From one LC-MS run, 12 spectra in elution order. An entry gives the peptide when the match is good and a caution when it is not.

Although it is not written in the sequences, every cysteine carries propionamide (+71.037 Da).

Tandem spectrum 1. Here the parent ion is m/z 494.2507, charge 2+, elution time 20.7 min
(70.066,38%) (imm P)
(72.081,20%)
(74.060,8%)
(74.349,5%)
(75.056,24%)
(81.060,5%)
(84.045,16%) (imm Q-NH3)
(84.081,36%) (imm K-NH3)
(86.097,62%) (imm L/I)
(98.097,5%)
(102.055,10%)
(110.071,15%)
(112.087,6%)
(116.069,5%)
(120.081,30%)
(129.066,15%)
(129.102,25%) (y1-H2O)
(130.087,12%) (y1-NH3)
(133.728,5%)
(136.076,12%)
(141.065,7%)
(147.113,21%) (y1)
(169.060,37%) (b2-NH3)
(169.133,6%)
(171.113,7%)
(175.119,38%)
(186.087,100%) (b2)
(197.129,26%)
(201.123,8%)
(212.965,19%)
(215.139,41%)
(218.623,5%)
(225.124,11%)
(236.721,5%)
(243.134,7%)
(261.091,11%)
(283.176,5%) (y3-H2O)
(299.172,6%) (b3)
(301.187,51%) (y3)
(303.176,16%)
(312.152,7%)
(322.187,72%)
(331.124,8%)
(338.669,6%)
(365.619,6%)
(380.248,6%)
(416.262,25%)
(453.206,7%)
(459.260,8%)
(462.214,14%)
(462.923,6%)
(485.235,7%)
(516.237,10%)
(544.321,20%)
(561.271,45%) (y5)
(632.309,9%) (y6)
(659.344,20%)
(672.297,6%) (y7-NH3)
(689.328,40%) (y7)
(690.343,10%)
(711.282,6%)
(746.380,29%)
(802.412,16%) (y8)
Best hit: GQIGAP[Oxidation]M[Oxidation]PGK (confidence 0.70)

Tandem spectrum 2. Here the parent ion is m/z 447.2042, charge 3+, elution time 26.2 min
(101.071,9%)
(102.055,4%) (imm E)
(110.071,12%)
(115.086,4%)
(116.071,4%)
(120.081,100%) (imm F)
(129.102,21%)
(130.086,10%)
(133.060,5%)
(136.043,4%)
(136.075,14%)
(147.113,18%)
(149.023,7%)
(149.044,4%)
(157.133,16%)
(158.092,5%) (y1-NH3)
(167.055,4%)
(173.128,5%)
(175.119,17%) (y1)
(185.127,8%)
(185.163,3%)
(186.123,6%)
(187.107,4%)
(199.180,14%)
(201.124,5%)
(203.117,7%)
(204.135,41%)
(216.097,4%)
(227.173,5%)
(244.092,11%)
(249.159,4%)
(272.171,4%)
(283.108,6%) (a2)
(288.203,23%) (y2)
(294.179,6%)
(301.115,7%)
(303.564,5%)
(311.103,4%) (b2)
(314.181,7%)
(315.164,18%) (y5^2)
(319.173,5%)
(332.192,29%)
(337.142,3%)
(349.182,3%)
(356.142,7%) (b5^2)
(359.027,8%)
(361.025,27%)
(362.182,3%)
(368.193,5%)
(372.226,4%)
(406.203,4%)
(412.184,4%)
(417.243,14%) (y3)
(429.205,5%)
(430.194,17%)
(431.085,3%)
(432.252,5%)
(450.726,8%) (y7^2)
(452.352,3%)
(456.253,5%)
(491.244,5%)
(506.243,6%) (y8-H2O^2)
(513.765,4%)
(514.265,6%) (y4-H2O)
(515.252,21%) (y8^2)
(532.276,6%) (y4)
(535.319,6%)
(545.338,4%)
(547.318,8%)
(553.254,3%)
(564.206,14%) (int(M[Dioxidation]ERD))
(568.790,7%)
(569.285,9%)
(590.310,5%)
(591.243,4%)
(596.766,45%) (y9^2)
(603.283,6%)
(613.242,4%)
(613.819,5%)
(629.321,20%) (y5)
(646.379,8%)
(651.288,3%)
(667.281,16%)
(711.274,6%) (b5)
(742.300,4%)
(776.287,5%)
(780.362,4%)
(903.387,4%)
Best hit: FM[Dioxidation]ERDPDELR (confidence 0.90)

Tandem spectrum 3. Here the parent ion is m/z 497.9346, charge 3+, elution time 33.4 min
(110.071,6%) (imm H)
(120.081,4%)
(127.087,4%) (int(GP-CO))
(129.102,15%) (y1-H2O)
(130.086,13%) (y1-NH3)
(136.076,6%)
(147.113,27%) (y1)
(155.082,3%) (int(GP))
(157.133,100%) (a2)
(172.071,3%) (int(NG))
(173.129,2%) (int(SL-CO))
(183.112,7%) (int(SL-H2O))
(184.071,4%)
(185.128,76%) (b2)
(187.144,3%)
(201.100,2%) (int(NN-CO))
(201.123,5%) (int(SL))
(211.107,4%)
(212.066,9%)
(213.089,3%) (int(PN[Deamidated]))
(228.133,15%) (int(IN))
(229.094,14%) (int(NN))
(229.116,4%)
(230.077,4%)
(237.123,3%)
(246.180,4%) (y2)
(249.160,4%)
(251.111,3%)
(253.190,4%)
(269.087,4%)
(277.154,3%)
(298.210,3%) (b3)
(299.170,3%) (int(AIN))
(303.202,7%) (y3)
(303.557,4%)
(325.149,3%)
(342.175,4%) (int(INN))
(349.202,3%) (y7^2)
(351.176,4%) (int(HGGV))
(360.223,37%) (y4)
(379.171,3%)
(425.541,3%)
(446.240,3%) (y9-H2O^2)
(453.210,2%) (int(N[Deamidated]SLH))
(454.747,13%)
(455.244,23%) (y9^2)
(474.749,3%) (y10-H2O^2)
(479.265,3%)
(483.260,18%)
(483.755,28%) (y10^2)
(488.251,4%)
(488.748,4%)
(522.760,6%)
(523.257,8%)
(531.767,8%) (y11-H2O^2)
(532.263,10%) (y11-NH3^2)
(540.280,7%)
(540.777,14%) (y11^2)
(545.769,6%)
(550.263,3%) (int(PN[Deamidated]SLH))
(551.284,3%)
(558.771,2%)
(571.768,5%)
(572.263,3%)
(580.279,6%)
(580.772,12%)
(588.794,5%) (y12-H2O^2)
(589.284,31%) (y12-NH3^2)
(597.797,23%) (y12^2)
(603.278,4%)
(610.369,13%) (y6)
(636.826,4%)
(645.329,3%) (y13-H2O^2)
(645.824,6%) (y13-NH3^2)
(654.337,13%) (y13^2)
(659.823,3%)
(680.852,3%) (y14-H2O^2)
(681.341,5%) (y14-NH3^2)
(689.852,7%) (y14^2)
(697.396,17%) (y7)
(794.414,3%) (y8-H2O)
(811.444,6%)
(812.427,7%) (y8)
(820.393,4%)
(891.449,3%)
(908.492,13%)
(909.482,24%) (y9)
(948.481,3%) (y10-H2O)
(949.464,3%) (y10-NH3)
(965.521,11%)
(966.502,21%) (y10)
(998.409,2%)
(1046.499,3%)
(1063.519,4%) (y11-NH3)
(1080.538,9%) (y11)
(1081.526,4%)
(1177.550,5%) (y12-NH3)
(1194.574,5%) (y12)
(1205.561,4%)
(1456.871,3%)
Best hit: LAINNGPN[Deamidated]SLHGGVK (confidence 0.60); or LAINN[Deamidated]GPNSLHGGVK (confidence 0.35)

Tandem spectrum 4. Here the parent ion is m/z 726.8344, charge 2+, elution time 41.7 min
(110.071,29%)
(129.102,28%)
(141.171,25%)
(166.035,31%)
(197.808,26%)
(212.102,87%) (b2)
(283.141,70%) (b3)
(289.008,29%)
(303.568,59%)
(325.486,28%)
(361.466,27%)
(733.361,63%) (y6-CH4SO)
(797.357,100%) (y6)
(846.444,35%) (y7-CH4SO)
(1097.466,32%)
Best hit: PNAMELPSM[Oxidation]YQR (confidence 0.75)

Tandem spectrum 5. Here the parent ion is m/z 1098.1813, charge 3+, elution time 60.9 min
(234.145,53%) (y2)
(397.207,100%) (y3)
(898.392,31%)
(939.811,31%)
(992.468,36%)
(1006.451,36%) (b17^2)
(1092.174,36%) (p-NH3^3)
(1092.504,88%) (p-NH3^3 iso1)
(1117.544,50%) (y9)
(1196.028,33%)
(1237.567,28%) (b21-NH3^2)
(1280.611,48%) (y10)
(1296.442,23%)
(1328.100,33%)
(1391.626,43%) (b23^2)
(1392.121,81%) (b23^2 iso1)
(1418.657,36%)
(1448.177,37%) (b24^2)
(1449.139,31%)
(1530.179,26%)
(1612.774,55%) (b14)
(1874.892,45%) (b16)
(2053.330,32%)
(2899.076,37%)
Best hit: TVVIRPQEQEMADDFDHYTNTYQIYSK selected as M+1 (confidence 0.85); or TVVIRPQEQEMADDFDHYTN[Deamidated]TYQIYSK (confidence 0.05)

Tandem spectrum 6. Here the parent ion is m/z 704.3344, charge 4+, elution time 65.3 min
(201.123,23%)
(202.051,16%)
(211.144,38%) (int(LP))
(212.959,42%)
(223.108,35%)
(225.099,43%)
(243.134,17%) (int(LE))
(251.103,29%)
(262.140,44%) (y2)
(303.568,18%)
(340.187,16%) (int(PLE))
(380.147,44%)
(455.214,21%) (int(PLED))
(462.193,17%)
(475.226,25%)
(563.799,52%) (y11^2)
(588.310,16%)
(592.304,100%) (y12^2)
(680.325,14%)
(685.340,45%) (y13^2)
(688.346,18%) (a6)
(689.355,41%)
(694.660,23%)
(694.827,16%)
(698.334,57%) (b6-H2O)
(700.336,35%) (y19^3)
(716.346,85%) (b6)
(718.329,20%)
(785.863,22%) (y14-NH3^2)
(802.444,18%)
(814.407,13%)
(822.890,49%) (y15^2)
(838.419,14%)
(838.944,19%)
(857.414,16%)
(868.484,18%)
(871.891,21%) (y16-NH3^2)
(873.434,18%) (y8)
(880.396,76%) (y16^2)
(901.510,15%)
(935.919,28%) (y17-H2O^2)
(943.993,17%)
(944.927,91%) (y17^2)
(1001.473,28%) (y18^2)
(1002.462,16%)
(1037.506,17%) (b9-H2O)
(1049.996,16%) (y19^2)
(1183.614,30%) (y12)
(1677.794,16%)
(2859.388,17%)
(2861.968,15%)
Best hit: DKEETLPLEDGW[Dioxidation]WGPGVRPTAGEDK (confidence 0.35)

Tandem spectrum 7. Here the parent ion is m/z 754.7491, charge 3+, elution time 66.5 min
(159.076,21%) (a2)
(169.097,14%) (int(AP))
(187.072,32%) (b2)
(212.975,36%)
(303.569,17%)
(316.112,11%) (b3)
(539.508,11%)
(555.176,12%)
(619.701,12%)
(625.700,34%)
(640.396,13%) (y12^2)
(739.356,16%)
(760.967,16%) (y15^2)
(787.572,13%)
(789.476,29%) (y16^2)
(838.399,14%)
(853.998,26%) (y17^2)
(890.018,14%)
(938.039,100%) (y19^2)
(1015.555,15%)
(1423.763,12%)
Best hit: GEEAPAEGGALSLTPGLPIRGIR selected as M+1 (confidence 0.90)

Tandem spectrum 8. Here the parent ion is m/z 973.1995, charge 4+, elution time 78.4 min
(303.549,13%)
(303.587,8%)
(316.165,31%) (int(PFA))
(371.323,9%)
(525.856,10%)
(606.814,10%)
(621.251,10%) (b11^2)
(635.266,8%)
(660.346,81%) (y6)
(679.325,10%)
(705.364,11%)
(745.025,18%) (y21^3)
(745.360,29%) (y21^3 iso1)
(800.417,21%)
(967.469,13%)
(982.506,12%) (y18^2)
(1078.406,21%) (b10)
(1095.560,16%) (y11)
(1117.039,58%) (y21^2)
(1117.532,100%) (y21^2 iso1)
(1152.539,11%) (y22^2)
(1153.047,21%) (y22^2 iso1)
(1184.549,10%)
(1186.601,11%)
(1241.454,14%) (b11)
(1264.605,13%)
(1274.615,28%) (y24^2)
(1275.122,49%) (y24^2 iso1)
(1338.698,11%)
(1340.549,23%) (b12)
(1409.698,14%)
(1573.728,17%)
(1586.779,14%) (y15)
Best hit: DNKDGSCSAEYVPFAPGDYDVNITYGGAHIPGSPFR selected as M+2 (confidence 0.85)

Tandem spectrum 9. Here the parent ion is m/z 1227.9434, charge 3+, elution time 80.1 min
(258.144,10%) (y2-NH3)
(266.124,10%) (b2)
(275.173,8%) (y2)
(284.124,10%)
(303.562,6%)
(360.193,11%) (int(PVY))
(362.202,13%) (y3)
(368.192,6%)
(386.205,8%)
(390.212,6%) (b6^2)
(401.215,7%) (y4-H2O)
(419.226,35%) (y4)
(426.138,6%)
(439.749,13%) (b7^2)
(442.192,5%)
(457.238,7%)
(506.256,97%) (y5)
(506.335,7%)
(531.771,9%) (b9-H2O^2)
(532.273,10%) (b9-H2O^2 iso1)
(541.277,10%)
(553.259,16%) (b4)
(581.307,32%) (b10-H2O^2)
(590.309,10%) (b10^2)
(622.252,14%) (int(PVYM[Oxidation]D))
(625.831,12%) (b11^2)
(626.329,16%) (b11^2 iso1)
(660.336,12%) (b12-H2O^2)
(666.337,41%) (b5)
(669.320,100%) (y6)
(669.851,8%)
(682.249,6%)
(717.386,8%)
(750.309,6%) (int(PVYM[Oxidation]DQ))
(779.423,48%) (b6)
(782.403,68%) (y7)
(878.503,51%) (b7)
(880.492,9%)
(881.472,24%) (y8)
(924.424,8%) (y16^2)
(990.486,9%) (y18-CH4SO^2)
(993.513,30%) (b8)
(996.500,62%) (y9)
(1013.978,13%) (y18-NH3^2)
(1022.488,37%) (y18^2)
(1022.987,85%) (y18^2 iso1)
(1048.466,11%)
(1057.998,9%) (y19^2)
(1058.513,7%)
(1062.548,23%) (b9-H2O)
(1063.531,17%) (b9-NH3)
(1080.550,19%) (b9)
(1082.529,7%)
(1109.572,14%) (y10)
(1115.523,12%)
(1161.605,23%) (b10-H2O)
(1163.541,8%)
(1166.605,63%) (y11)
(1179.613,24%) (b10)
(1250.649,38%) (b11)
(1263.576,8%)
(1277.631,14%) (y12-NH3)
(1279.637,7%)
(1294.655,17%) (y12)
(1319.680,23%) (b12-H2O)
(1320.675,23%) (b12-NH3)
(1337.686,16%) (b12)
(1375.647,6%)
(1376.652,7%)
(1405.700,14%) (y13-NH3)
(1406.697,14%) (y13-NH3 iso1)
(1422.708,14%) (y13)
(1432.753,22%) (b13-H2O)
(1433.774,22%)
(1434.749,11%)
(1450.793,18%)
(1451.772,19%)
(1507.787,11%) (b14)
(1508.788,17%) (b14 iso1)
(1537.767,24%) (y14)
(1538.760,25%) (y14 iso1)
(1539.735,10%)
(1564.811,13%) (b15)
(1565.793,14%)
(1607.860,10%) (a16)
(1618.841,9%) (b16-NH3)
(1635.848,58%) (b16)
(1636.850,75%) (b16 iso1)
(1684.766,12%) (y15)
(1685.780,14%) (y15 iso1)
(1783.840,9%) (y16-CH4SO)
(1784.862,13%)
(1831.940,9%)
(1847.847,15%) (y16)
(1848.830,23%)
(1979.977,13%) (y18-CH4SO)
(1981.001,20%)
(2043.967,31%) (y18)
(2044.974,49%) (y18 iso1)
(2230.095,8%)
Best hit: HQCLLLVDSVASLGGAPVYM[Oxidation]DQQGIDVLYSGSQK selected as M+3 (confidence 0.99)

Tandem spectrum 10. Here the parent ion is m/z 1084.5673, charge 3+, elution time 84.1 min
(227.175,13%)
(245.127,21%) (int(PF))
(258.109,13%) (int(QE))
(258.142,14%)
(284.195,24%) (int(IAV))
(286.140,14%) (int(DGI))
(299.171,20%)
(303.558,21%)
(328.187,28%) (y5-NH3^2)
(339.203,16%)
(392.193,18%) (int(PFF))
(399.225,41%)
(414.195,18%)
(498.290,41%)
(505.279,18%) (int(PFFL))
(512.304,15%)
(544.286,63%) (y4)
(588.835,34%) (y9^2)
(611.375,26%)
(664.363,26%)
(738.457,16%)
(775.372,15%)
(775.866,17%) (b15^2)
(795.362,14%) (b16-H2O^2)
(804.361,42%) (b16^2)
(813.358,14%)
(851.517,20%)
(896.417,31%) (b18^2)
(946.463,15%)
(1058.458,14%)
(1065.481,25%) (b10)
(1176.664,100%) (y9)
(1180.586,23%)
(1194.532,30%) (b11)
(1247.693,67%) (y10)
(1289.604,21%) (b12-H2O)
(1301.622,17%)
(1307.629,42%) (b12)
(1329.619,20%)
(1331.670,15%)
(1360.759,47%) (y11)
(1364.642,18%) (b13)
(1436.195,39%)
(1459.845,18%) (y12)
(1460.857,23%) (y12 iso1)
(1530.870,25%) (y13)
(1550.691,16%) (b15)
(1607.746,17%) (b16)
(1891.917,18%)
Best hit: ESQELAQHAAEIGADGIAVIAPFFLKPWNK selected as M+1 (confidence 0.90)

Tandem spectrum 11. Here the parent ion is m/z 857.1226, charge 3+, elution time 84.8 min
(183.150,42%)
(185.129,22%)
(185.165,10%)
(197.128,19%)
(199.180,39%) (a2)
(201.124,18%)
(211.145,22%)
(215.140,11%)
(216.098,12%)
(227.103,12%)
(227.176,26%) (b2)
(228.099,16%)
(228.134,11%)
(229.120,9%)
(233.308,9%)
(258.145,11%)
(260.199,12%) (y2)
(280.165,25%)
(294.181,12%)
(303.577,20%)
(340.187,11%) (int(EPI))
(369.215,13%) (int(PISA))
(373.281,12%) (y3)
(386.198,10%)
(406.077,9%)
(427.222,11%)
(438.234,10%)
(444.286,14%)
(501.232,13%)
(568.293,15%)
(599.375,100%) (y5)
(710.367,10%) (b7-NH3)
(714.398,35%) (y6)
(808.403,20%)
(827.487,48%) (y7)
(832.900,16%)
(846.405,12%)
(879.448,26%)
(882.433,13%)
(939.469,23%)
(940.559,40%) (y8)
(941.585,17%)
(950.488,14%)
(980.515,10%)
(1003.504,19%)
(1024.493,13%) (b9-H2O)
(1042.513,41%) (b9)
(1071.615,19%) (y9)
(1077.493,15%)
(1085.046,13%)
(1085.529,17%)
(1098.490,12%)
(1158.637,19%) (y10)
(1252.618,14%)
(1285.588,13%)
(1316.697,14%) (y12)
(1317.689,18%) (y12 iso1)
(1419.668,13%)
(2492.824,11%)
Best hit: IIASDNLWEPISASMLLDPELLK selected as M+1 (confidence 0.95)

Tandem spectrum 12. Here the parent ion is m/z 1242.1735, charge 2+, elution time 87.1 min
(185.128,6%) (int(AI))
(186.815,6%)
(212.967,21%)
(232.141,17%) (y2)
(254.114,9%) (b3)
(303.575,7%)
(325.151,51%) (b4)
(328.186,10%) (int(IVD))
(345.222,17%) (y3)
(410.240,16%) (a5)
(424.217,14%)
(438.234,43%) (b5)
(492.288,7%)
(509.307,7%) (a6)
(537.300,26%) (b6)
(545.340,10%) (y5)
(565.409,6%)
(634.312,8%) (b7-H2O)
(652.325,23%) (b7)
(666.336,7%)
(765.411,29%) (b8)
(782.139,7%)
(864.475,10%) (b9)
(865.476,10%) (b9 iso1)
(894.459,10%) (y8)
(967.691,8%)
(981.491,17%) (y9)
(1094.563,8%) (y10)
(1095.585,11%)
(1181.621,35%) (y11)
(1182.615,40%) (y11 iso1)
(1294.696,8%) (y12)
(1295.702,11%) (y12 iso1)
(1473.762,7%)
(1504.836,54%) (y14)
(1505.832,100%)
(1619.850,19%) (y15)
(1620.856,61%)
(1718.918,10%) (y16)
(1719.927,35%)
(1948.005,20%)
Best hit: N[Ammonia-loss]GVAIVDIVDPLISLSGEYSIIGR (confidence 0.70)

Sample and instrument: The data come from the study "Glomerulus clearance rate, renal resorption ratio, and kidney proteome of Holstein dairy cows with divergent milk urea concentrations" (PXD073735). The sample was taken from Bos taurus. Experimental condition: strain: German Holstein; material: kidney cortex and medulla; medium: total mixed ration, 15% crude protein. Enzymatic digestion was performed using trypsin. The instrument was Q Exactive HF.